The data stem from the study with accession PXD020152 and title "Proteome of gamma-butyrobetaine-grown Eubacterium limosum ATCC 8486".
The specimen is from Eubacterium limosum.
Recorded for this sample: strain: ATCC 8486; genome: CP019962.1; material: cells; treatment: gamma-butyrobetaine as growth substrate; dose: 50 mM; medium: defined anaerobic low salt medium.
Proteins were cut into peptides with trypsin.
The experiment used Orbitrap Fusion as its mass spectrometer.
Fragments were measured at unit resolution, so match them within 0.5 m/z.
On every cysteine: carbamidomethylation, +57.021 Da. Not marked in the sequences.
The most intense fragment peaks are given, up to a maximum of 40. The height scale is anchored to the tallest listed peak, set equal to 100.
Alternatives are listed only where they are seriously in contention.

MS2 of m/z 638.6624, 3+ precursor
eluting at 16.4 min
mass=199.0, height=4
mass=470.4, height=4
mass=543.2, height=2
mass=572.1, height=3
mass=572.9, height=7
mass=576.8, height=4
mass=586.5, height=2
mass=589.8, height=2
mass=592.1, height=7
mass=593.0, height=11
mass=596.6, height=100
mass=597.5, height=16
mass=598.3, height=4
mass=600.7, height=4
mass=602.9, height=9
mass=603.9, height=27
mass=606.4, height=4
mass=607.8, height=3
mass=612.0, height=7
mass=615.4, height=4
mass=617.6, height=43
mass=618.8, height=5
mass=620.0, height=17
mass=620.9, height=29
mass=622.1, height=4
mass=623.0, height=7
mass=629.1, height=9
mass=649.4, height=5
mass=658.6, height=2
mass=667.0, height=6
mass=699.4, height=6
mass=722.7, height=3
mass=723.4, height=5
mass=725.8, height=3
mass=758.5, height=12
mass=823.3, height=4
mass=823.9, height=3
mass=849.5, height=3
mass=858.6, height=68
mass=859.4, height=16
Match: VVAEAEATGNLEFTGHLR
Reliability: 0.90
Molecular formula: C83H132N24O28
Mass error: +0.6 ppm
Share of listed intensity explained: 23%
Bond coverage: 6 of 17
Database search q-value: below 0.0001
Observed mass: 1912.965 Da
Marked peaks: y11(2+) at 623.0, y12(2+) at 658.6, y14(2+) at 758.5, y16(2+) at 858.6, b2 at 199.0, b5 at 470.4, b12(2+) at 593.0